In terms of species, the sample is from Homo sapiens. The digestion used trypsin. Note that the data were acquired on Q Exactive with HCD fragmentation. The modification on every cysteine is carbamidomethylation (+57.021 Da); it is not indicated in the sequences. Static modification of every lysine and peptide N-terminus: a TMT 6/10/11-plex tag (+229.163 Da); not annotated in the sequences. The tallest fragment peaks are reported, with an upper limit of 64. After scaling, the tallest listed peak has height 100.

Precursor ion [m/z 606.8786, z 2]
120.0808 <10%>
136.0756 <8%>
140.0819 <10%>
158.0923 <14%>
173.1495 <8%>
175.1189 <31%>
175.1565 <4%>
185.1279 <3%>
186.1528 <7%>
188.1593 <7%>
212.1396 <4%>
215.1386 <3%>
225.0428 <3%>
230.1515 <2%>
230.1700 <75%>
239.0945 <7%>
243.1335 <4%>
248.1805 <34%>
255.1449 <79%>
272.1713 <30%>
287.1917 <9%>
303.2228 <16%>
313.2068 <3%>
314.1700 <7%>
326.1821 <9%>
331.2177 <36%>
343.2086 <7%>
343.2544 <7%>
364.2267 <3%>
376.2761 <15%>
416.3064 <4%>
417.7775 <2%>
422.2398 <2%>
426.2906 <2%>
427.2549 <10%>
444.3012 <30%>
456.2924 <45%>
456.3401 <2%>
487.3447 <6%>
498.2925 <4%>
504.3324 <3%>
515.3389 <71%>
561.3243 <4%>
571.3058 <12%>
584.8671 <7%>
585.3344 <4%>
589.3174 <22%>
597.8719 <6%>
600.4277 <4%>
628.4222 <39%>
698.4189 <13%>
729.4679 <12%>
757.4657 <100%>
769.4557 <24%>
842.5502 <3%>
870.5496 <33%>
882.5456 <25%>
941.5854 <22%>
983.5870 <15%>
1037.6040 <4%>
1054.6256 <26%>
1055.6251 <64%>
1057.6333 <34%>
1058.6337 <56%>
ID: TLAIELAPR (prob. 0.99)
Modifications: only the fixed ones; Elemental formula: C52[13C]4H98N13[15N]O15; Theoretical neutral mass: 1211.7441 Da; Precursor mass error: -1.2 ppm; Matched intensity: 66%; Bond coverage: 8 of 8; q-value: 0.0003; Measured neutral mass: 1211.743 Da; Residues the ladder does not order: none
Peak assignments: 158.09 is y1-NH3+, 175.12 is y1+, 185.13 is int. LA, 215.14 is int. IE-CO, 230.17 is tag ion, 243.13 is int. IE, 255.14 is y2-NH3+, 272.17 is y2+, 303.22 is a1+, 314.17 is int. AIE, 326.18 is y3-NH3+, 331.22 is b1+, 343.21 is y3+, 416.31 is a2+, 426.29 is b2-H2O+, 427.25 is int. LAIE, 444.30 is b2+, 456.29 is y4+, 487.34 is a3+, 515.34 is b3+, 585.33 is y5+, 597.87 is p-H2O++, 600.43 is a4+, 628.42 is b4+, 698.42 is y6+, 729.47 is a5+, 757.47 is b5+, 769.46 is y7+, 842.55 is a6+, 870.55 is b6+, 882.55 is y8+, 941.59 is b7+